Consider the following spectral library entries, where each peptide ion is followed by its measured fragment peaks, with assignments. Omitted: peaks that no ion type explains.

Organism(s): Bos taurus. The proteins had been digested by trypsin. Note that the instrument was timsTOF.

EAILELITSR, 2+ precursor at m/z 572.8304
    m=227.17 i=3 (internal IL)
    m=243.13 i=5 (internal LE)
    m=244.14 i=6 (y2-H2O)
    m=262.15 i=3 (y2)
    m=296.16 i=3 (b3-H2O)
    m=314.17 i=2 (b3)
    m=363.20 i=34 (y3)
    m=476.28 i=39 (y4)
    m=556.30 i=6 (b5)
    m=589.36 i=100 (y5)
    m=700.39 i=17 (y6-H2O)
    m=718.41 i=97 (y6)
    m=831.49 i=99 (y7)
    m=944.58 i=38 (y8)
Posterior probability: 99%

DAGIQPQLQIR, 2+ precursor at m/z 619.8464
    m=244.09 i=5 (b3)
    m=288.20 i=1 (y2)
    m=299.17 i=1 (internal GIQ)
    m=329.18 i=5 (a4)
    m=357.18 i=8 (b4)
    m=377.73 i=1 (y6^2+)
    m=416.26 i=5 (y3)
    m=467.22 i=1 (b5-H2O)
    m=485.23 i=2 (b5)
    m=512.31 i=1 (y4-NH3)
    m=529.34 i=5 (y4)
    m=640.38 i=3 (y5-NH3)
    m=657.40 i=5 (y5)
    m=737.42 i=2 (y6-NH3)
    m=754.45 i=100 (y6)
    m=865.48 i=8 (y7-NH3)
    m=882.51 i=36 (y7)
    m=1052.61 i=1 (y9)
Posterior probability: 99%

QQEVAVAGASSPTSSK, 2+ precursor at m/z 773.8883
    m=368.16 i=5 (b3-H2O)
    m=369.14 i=13 (b3-NH3)
    m=386.17 i=5 (b3)
    m=428.21 i=5 (internal QEVA)
    m=467.22 i=15 (b4-H2O)
    m=468.20 i=26 (b4-NH3)
    m=519.28 i=23 (y5)
    m=539.24 i=49 (b5-NH3)
    m=556.27 i=13 (b5)
    m=606.30 i=11 (y6)
    m=638.31 i=6 (b6-NH3)
    m=655.34 i=14 (b6)
    m=693.34 i=13 (y7)
    m=708.37 i=5 (b7-H2O)
    m=709.36 i=7 (b7-NH3)
    m=747.35 i=6 (y8-NH3)
    m=764.37 i=10 (y8)
    m=764.88 i=48 (prec-H2O^2+)
    m=821.39 i=71 (y9)
    m=892.43 i=100 (y10)
    m=923.45 i=4 (b10-H2O)
    m=991.50 i=19 (y11)
    m=1010.48 i=3 (b11-H2O)
    m=1062.53 i=29 (y12)
    m=1063.54 i=33 (y12 M+1)
    m=1226.58 i=8 (b13)
    m=1290.64 i=6 (y14)
    m=1546.76 i=21 (prec)
Posterior probability: 99%

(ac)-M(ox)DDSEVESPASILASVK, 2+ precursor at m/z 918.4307
    m=420.11 i=11 (b3)
    m=489.12 i=25 (b4-H2O)
    m=517.32 i=13 (y5)
    m=618.16 i=49 (b5-H2O)
    m=630.41 i=11 (y6)
    m=636.18 i=65 (b5)
    m=717.44 i=14 (y7)
    m=735.25 i=9 (b6)
    m=864.28 i=23 (b7)
    m=885.53 i=72 (y9)
    m=972.57 i=24 (y10)
    m=1101.60 i=100 (y11)
    m=1200.66 i=22 (y12)
    m=1329.70 i=12 (y13)
Posterior probability: 99%